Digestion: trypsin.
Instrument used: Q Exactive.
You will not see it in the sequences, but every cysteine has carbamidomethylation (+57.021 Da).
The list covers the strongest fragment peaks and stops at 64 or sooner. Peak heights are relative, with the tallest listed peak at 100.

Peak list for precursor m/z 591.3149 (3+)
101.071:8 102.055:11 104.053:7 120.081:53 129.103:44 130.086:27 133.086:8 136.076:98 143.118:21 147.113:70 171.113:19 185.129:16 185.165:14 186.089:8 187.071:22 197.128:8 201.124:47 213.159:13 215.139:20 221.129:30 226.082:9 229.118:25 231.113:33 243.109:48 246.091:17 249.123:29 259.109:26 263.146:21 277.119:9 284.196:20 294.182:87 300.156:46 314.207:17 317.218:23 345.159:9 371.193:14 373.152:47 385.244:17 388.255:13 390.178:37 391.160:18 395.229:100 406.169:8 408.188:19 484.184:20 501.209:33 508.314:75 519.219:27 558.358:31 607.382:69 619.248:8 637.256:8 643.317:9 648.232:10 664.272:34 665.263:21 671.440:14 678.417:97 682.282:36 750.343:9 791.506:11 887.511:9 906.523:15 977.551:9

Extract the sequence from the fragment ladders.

The precursor sits at m/z 591.3149 with charge 3+, so the neutral mass is 1770.923 Da.

y-ion series, C-terminus onward, starting at 19.018 (water plus a proton):
y1 147.113: +128.095 = K
y2 294.182: +147.069 = F
y3 395.229: +101.047 = T
y4 508.314: +113.085 = L/I
y5 607.382: +99.068 = V
y6 678.417: +71.035 = A
y7 791.506: +113.089 = L/I
y8 906.523: +115.017 = D
From: last y ion; to: whole peptide (MH+); difference: 865.41 = residues left unassigned

b series, N-terminal end first, starting from the mass of a proton (1.007):
b2 277.119: +276.112 = perhaps E + F (order unknown)
b3 391.160: +114.041 = N
b4 519.219: +128.059 = Q
b5 682.282: +163.063 = Y

Joining the ladders at b 682.282 and y 906.523: 184.13 = perhaps A + L/I (order unknown)

From these steps alone: [276.112 Da]NQY[184.13 Da]DLAVLTFK. L stands for leucine or isoleucine, which have the same mass.

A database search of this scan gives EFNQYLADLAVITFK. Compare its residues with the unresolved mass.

- EF: calculated 276.111, observed 276.112
- LA: calculated 184.121, observed 184.13
The peptide's calculated mass is 1770.919 Da.

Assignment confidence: firm, 99%
Peak identities: 101.071 (immonium Q); 102.055 (a1); 120.081 (immonium F); 129.103 (y1-H2O); 130.086 (y1-NH3); 136.076 (immonium Y); 143.118 (int(AV-CO)); 147.113 (y1); 171.113 (int(AV)); 185.129 (int(LA)); 185.165 (int(VI-CO)); 187.071 (int(AD)); 197.128 (int(IT-H2O)); 201.124 (int(DL-CO)); 213.159 (int(VI)); 215.139 (int(IT)); 229.118 (int(DL)); 243.109 (int(NQ)); 249.123 (a2); 259.109 (b2-H2O); 277.119 (b2); 284.196 (int(LAV)); 294.182 (y2); 300.156 (int(LAD)); 314.207 (int(VIT)); 371.193 (int(ADLA)); 373.152 (b3-H2O); 385.244 (int(AVIT)); 390.178 (int(FNQ)); 391.160 (b3); 395.229 (y3); 406.169 (int(NQY)); 501.209 (b4-H2O); 508.314 (y4); 519.219 (b4); 607.382 (y5); 664.272 (b5-H2O); 665.263 (b5-NH3); 678.417 (y6); 682.282 (b5); 791.506 (y7); 906.523 (y8)
Looks chimeric with: MNVGQILESELGLAGLK, charge 3, m/z 591.33; its peaks: 246.091 (b2); 317.218 (y3); 345.159 (b3); 388.255 (y4); 558.358 (y6); 671.440 (y7)